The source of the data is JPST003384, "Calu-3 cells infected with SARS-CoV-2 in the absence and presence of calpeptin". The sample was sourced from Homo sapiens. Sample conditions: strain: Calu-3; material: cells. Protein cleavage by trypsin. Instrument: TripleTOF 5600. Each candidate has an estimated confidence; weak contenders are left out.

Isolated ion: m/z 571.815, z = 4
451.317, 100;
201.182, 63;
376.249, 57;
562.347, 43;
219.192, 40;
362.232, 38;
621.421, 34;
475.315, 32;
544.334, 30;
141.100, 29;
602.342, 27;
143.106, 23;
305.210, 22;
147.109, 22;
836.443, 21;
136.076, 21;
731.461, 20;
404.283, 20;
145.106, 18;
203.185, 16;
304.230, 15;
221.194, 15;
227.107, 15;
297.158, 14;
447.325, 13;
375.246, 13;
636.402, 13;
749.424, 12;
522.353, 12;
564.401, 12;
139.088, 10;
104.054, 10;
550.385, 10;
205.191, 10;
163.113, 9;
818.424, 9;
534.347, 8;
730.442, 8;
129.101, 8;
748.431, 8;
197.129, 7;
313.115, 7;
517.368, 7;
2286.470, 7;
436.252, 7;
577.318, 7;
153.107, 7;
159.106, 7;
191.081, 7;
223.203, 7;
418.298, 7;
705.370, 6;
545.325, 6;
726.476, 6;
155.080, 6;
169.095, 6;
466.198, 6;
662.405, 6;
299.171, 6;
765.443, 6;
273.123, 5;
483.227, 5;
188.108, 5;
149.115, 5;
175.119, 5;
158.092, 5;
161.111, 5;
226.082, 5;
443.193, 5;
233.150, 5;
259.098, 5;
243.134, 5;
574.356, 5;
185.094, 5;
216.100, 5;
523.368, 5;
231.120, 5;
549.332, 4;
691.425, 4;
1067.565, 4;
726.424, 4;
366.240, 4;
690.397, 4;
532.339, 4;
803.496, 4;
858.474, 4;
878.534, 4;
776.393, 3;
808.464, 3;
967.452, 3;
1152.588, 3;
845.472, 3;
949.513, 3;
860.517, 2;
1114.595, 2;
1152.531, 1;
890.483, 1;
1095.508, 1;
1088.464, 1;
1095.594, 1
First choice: (+304.21)-GLSPAQADSQFLENAK(+304.21)
Probability correct: 99%
Modified residues: an iTRAQ 8-plex tag on the N-terminus and an iTRAQ 8-plex tag on K16 | Chemical formula: C86[13C]14H162N26[15N]2O32 | Monoisotopic mass: 2283.2320 Da | Explained intensity: 28% | Protein: Band 4.1-like protein 2 (EPB41L2, O43491) | Taxon: Homo sapiens | Residues whose order the peaks leave open: P4-A5, Q6-F11
Ion assignments:
451.32 y1
522.35 y2
636.40 y3
765.44 y4
878.53 y5
362.23 b1
475.32 b2
562.35 b3
730.44 b5
860.52 y5-18
705.37 y10-17^2
544.33 b3-18
447.33 a2
534.35 a3
305.21 tag ion